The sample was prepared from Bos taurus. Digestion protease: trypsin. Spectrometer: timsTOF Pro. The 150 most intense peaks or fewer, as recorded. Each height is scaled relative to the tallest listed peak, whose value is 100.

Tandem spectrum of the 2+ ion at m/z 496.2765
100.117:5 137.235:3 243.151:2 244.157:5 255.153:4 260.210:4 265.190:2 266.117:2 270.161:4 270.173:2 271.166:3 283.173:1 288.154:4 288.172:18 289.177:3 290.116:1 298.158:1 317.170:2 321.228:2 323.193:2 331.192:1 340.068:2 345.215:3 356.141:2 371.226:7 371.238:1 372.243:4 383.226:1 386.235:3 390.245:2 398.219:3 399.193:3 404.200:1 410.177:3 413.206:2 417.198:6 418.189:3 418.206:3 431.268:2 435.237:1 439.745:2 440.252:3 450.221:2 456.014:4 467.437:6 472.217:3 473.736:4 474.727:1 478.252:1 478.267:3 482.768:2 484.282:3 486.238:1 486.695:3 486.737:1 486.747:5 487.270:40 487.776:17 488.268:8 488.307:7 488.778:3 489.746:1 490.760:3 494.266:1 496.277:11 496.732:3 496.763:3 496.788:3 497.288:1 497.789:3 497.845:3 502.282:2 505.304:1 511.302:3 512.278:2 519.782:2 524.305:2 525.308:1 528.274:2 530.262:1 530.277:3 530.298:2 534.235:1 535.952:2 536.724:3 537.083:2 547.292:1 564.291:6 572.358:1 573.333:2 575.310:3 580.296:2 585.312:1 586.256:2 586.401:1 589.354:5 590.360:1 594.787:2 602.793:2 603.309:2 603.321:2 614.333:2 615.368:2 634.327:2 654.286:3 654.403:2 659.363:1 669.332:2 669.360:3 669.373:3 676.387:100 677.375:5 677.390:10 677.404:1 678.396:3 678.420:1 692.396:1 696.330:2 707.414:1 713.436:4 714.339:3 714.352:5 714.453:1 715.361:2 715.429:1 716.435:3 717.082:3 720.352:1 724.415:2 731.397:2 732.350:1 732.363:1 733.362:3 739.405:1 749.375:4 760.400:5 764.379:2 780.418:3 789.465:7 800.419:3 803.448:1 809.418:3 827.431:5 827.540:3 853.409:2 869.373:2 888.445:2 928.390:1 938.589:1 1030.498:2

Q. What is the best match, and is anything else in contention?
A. W(+15.99)ISTVELK, strong

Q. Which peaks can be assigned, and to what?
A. 288.154 [STV internal]; 288.172 [a2]; 289.177 [a2 isotope]; 298.158 [b2-H2O]; 371.226 [y3-H2O]; 386.235 [y7-H2O^2]; 417.198 [STVE internal]; 486.238 [b4-H2O]; 487.270 [prec-H2O^2]; 487.776 [prec-H2O^2 isotope]; 488.307 [y4]; 496.277 [prec^2]; 589.354 [y5]; 590.360 [y5 isotope]; 603.309 [b5]; 659.363 [y6-NH3]; 676.387 [y6]; 677.390 [y6 isotope]; 678.396 [y6 2nd isotope]; 714.339 [b6-H2O]; 732.350 [b6]; 789.465 [y7]; 827.431 [b7-H2O]

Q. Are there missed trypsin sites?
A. No, none.